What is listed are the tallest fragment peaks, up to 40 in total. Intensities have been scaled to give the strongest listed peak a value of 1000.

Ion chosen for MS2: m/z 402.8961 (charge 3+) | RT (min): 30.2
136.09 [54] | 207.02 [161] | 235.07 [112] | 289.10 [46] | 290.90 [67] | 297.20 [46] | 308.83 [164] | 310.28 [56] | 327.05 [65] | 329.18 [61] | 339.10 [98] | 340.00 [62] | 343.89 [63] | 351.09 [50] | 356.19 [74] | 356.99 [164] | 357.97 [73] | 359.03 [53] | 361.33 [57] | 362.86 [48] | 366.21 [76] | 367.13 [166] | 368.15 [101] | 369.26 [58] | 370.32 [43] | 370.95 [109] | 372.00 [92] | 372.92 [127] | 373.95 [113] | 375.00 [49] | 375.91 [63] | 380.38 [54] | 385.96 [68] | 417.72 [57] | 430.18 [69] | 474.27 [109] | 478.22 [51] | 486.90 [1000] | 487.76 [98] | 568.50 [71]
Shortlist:
1. SATIVM[Oxidation]LTNLK (prob. 90%)
Modified residues: oxidation on M6; Elemental formula: C52H95N13O17S; Mass error: -2.1 ppm; Cleavages seen: 1 of 10; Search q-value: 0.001; From protein: Receptor-type tyrosine-protein phosphatase epsilon (PTPRE, P23469); Residues: 227-237; Taxon: Homo sapiens; Precursor neutral mass: 1205.666 Da; Residues the ladder does not order: S1-L7, T8-K11
Marked peaks: 367.13 [b7^2], 474.27 [y8^2 or b9^2]

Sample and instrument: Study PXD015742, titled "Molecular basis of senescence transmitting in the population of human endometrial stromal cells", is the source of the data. Sample: Homo sapiens. Sample details: strain: endometrial stromal cells from menstrual blood; material: conditioned medium (secretome); treatment: untreated (young control); medium: serum-free DMEM/F12, 16 h conditioning. Digest: trypsin. Spectra were acquired on LTQ Orbitrap Velos. Low-resolution MS/MS; allow 0.5 m/z on fragment masses.